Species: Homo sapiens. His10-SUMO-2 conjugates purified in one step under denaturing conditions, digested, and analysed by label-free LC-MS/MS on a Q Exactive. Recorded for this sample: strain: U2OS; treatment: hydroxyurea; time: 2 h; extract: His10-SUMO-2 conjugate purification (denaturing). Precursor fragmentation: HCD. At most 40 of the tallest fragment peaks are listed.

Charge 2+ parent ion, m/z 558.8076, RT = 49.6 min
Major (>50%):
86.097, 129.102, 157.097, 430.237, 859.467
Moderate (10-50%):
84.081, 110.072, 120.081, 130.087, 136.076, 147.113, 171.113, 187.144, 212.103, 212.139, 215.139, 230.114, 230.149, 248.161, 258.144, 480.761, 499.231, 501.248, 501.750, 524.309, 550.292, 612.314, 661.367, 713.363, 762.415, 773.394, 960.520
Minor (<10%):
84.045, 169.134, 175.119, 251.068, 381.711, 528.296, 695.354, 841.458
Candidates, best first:
- (carb)-LTPTHYLTK - secure, 99%
Calculated mass: 1115.5975 Da
Residues whose order the peaks leave open: Y6-L7
Peak labels: {"Imm-K-NH3": 84.081, "Imm-L/I": 86.097, "Imm-H": 110.072, "a1": 129.102, "y1-NH3": 130.087, "Imm-Y": 136.076, "y1": 147.113, "b1": 157.097, "internal-LT-CO": 187.144, "internal-LT": 215.139, "a2": 230.149, "y2": 248.161, "b2": 258.144, "y6^2": 381.711, "y7^2": 430.237, "y8^2": 480.761, "internal-PTHY": 499.231, "y4": 524.309, "precursor-NH3^2": 550.292, "internal-PTHYL": 612.314, "y5": 661.367, "internal-PTHYLT": 713.363, "y6": 762.415, "y7-H2O": 841.458, "y7": 859.467, "y8": 960.520}